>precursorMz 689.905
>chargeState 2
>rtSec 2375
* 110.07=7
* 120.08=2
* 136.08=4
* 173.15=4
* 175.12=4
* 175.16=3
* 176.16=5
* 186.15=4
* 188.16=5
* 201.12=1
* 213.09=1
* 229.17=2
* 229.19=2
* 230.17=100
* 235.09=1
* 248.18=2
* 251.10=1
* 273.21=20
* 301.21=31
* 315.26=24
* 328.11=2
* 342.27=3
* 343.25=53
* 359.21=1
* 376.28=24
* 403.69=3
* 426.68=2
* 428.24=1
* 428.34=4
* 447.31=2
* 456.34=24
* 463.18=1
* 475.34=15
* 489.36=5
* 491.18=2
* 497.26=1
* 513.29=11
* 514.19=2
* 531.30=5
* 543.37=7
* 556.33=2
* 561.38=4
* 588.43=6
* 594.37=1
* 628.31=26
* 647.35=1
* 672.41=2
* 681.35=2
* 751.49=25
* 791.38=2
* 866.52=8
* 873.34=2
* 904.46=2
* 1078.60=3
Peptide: [TMT6plex]-APDN[Deamidated]YIVK[TMT6plex] (confidence 99%)
Modifications: a TMT 6/10/11-plex tag on the N-terminus, deamidation on N4 and a TMT 6/10/11-plex tag on K8
Molecular formula: C58[13C]8H105N11[15N]2O18
Theoretical neutral mass: 1377.7910 Da
Cleavages seen: 6 of 7
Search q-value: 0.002
From protein: ATP-dependent RNA helicase DDX1 (Ddx1, Q91VR5)
Residues: 261-268
Precursor neutral mass: 1377.795 Da
Residues whose order the peaks leave open: P2-D3
Peak annotations: Y immonium = 136.08 | intact tag = 230.17 | a1 = 273.21 | b1 = 301.21 | internal PDN[Deamidated] = 328.11 | y1 = 376.28 | y2 = 475.34 | internal PDN[Deamidated]Y = 491.18 | b3 = 513.29 | y3 = 588.43 | b4 = 628.31 | y4 = 751.49 | b5 = 791.38 | y5 = 866.52 | b6 = 904.46 | y7 = 1078.60

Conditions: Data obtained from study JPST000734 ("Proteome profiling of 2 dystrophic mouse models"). The sample comes from Mus musculus. Recorded for this sample: strain: C57BL/6 background; material: tibialis anterior muscle; health: mixed: healthy and Duchenne muscular dystrophy models; multiplexed genotypes: wild type, mdx, mdx52 (3 mice each); fraction: IEF fraction 18. Digestion enzyme: trypsin. The peptide ions were fragmented by HCD; the mass spectrometer was Q Exactive.